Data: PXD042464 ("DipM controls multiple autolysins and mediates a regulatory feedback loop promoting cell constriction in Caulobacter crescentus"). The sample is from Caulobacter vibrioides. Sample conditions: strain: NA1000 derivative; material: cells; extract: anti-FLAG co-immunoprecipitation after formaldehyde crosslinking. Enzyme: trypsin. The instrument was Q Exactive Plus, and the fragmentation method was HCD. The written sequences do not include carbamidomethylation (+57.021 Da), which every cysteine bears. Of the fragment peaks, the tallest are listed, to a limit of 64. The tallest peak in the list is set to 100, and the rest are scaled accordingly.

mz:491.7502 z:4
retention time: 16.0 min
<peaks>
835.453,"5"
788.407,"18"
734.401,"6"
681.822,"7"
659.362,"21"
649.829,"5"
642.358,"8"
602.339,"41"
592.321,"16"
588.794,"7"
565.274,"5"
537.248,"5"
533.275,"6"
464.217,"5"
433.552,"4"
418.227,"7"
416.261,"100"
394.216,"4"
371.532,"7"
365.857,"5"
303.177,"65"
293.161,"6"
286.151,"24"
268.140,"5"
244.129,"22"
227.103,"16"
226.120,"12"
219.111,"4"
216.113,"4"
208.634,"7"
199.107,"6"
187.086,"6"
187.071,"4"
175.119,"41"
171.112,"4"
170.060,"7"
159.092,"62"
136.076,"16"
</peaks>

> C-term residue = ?
It is arginine (R).

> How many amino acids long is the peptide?
Number of residues: 16.

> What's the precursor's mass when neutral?
First m/z − 1.00728, then × 4: 1962.972 Da.

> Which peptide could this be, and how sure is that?
KDPTKQHPPM[+15.9949]EGWIQR
Chance of being right: 0.99

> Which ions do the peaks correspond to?
immonium W at 159.092; PT-CO internal at 171.112; y1 at 175.119; EG internal at 187.071; PT internal at 199.107; y3++ at 208.634; b2-H2O at 226.120; b2-NH3 at 227.103; b2 at 244.129; y2-NH3 at 286.151; y4-NH3++ at 293.161; y2 at 303.177; KQH internal at 394.216; y3 at 416.261; b7++ at 418.227; y9-CH4SO++ at 533.275; y9++ at 565.274; b10++ at 588.794; PTKQH internal at 592.321; y4 at 602.339; y5 at 659.362; b12++ at 681.822; y6 at 788.407; b7 at 835.453